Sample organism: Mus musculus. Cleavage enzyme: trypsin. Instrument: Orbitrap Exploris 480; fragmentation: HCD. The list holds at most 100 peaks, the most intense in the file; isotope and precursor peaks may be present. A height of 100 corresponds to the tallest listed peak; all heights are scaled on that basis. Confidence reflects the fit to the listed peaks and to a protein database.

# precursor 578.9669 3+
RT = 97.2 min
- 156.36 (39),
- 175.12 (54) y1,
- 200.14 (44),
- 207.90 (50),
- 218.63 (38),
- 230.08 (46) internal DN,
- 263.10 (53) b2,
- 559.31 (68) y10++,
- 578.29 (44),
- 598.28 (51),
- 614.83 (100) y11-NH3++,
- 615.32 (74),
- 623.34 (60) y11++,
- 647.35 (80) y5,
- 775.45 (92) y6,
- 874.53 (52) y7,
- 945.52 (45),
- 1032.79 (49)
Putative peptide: FDNIQGDAVKDLMLR
How sure: 0.99
Modifications: none
Molecular formula: C75H123N21O24S
Precursor mass error: +1.0 ppm
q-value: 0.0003
Organism: Mus musculus